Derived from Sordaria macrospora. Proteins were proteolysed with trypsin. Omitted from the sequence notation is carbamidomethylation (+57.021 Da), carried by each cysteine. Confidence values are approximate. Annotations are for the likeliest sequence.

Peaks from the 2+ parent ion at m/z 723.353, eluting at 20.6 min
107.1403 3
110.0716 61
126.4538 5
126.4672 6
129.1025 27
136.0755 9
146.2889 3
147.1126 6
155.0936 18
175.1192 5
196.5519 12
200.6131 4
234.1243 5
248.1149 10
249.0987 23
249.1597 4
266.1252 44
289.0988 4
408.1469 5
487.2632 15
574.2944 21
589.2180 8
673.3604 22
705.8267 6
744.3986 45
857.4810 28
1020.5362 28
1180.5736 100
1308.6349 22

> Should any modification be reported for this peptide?
Nope.

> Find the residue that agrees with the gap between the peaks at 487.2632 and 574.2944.
A gap of 87.0312 fits serine (S), residue mass 87.0320.

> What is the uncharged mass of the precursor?
The value is 1444.691 Da, the product of (m/z − 1.00728) and 2.

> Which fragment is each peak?
y1 +R	175.1192
y5	487.2632
y6 +S	574.2944
y7 +V	673.3604
y8 +A	744.3986
y9 +I	857.4810
y10 +Y	1020.5362
y11 +C	1180.5736
y12 +Q	1308.6349
b2 +HQ	266.1252
b4 +CY	589.2180
b2-H2O	248.1149
b2-NH3	249.0987
b3-H2O	408.1469
int(QC)	289.0988
immonium H	110.0716
immonium Y	136.0755

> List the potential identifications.
HQCYIAVSPAGSR
Posterior probability: 0.99

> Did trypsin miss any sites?
It has none.

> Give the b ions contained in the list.
b2 and b4.

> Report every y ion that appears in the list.
y1, y5, y6, y7, y8, y9, y10, y11 and y12.